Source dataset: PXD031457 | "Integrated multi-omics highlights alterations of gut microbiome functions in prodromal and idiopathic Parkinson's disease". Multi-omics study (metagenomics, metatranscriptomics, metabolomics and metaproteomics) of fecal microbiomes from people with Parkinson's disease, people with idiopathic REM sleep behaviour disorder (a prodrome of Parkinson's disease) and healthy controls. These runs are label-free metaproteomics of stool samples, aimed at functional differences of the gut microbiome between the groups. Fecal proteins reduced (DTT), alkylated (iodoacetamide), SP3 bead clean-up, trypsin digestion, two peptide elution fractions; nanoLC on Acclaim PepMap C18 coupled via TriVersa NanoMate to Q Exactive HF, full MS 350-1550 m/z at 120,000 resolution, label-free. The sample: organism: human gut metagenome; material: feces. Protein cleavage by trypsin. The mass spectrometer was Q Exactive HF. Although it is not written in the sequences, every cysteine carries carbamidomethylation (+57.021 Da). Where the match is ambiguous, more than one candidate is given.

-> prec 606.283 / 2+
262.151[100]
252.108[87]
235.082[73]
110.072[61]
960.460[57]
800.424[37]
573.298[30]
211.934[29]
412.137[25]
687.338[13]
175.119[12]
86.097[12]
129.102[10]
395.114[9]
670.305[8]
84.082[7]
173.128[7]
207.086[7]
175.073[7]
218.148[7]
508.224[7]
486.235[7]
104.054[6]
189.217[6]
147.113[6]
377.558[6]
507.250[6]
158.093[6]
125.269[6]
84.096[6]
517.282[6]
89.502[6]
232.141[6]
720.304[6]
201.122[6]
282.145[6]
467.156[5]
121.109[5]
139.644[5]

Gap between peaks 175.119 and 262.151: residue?
Difference 87.032, in line with serine (S) (residue mass 87.032).

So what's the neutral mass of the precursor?
1210.551 Da, i.e. (m/z − 1.00728) × 2.

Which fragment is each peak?
175.119: y1 +R, 262.151: y2 +S, 573.298: y5 +PVD, 687.338: y6 +N, 800.424: y7 +I, 960.460: y8 +C, 252.108: b2 +NH, 412.137: b3 +C, 158.093: y1-NH3, 670.305: y6-NH3, 235.082: b2-NH3, 395.114: b3-NH3, 86.097: imm(L/I), 110.072: imm(H)

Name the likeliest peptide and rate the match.
NHCINPVDSR
Estimated confidence: 99%

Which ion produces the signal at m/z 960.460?
m/z 960.460 is labelled y8, which refers to the last 8 residues (CINPVDSR), charge 1+.

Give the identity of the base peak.
The peak at m/z 262.151 is the ion y2, which here means the last 2 residues (SR), charge 1+.